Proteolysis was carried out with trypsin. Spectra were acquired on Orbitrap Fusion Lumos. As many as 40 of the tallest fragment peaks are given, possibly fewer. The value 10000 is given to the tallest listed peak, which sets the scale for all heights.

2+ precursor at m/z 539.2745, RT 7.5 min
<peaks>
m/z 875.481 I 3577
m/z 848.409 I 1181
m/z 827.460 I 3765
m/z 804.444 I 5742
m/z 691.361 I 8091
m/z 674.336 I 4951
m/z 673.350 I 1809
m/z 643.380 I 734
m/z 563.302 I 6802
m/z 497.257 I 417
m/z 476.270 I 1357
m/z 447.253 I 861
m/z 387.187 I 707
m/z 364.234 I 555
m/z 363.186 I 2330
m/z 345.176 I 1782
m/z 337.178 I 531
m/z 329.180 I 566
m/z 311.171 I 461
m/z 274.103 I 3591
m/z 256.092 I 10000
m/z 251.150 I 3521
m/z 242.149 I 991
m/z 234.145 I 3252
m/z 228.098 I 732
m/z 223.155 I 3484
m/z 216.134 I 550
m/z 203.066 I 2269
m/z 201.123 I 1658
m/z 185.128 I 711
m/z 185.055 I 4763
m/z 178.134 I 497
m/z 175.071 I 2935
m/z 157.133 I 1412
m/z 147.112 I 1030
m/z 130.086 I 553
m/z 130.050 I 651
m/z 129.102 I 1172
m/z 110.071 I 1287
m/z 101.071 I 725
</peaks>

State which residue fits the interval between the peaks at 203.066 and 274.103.
The spacing of 71.037 matches alanine (A), whose residue mass is 71.037.

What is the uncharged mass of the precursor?
1076.534 Da, where the mass equals 2 times (m/z − 1.00728).

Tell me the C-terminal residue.
It is lysine (K).

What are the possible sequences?
DSALQSIESK (0.99)

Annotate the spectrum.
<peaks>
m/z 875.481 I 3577 y8
m/z 848.409 I 1181 ?
m/z 827.460 I 3765 ?
m/z 804.444 I 5742 y7
m/z 691.361 I 8091 y6
m/z 674.336 I 4951 y6-NH3
m/z 673.350 I 1809 y6-H2O
m/z 643.380 I 734 ?
m/z 563.302 I 6802 y5
m/z 497.257 I 417 ?
m/z 476.270 I 1357 y4
m/z 447.253 I 861 ?
m/z 387.187 I 707 b4
m/z 364.234 I 555 ?
m/z 363.186 I 2330 y3
m/z 345.176 I 1782 y3-H2O
m/z 337.178 I 531 y6-H2O^2
m/z 329.180 I 566 internal LQS
m/z 311.171 I 461 internal LQS-H2O
m/z 274.103 I 3591 b3
m/z 256.092 I 10000 b3-H2O
m/z 251.150 I 3521 ?
m/z 242.149 I 991 internal LQ
m/z 234.145 I 3252 y2
m/z 228.098 I 732 ?
m/z 223.155 I 3484 ?
m/z 216.134 I 550 y2-H2O
m/z 203.066 I 2269 b2
m/z 201.123 I 1658 internal SI
m/z 185.128 I 711 internal AL
m/z 185.055 I 4763 b2-H2O
m/z 178.134 I 497 ?
m/z 175.071 I 2935 a2
m/z 157.133 I 1412 internal AL-CO
m/z 147.112 I 1030 y1
m/z 130.086 I 553 y1-NH3
m/z 130.050 I 651 ?
m/z 129.102 I 1172 y1-H2O
m/z 110.071 I 1287 ?
m/z 101.071 I 725 imm(Q)
</peaks>